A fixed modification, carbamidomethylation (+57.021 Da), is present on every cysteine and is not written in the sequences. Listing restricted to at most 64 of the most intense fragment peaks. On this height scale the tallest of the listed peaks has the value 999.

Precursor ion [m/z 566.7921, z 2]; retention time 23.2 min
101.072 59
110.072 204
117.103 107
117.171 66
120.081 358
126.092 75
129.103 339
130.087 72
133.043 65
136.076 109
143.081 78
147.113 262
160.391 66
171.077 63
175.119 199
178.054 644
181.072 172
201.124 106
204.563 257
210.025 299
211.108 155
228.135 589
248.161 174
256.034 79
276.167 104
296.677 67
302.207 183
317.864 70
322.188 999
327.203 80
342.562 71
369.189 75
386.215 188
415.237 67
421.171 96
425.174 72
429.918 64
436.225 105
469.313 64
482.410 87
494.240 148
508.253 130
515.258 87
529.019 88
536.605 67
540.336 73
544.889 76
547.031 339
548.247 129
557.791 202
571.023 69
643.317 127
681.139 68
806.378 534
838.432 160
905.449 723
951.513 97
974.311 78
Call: VQVYQEPNR (confident, 99%)
Molecular formula: C49H77N15O16 | Monoisotopic mass: 1131.5673 Da | Precursor mass error: +2.1 ppm | Protein: Phosphoribosyl pyrophosphate synthase-associated protein 2 (PRPSAP2, O60256) | Residues: 49-57 | Species: Homo sapiens | Observed mass: 1131.570 Da
Annotated peaks: 175.119: y1 +R; 386.215: y3 +PN; 515.258: y4 +E; 643.317: y5 +Q; 806.378: y6 +Y; 905.449: y7 +V; 228.135: b2 +VQ; 327.203: b3 +V; 369.189: y3-NH3; 508.253: y8-H2O^2; 211.108: b2-NH3; 557.791: precursor-H2O^2; 421.171: int YQE; 101.072: imm(Q); 136.076: imm(Y)

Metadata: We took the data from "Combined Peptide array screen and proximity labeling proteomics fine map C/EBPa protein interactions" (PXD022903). The biological source of the sample is Homo sapiens. Experimental condition: strain: NB4; material: cells; genotype: BirA* ligase only (control); extract: neutravidin pulldown of biotinylated proteins; method: BioID, label-free DDA, Q Exactive HF-X. The digest was prepared with trypsin. The experiment used HCD for fragmentation.